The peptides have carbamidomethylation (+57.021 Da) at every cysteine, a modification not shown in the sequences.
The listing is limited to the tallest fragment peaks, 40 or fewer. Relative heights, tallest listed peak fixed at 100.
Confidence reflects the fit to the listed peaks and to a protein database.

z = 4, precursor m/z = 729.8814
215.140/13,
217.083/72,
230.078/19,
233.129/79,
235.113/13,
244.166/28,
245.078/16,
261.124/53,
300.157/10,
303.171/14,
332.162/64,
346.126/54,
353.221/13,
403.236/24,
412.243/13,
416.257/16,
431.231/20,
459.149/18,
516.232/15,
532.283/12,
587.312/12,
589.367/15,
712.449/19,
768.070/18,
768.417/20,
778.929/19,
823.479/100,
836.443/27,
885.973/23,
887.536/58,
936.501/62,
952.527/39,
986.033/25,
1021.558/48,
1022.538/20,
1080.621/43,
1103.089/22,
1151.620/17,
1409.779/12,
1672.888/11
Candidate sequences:
1) TDELGVPYAVTVDFDTIKEPHTVTLR (prob. 99%)
Calculated mass: 2915.4917 Da; Matched intensity: 78%
Marked peaks: 589.367: y5; 823.479: y7; 412.243: y7²⁺; 952.527: y8; 1080.621: y9; 1409.779: y12; 778.929: y13²⁺; 836.443: y14²⁺; 885.973: y15²⁺; 936.501: y16²⁺; 986.033: y17²⁺; 1021.558: y18²⁺; 1103.089: y19²⁺; 1151.620: y20²⁺; 768.070: y20³⁺; 217.083: b2; 346.126: b3; 516.232: b5; 403.236: y7-H2O²⁺; 215.140: internal TI; 233.129: internal PY-CO; 245.078: internal DE; 261.124: internal PY; 300.157: internal ELG; 332.162: internal PYA; 431.231: internal VPYA; 532.283: internal PYAVT

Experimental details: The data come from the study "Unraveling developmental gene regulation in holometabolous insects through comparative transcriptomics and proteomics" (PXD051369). The biological source of the sample is Bombyx mori. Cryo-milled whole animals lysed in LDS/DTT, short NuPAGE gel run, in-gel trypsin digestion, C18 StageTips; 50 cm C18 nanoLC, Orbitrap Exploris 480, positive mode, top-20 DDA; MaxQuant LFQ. Sample conditions: material: whole animal; time: pupa, day 3 post-pupation; stage: pupa. Protease for the digest: trypsin. The instrument was Orbitrap Exploris 480, and the fragmentation method was HCD.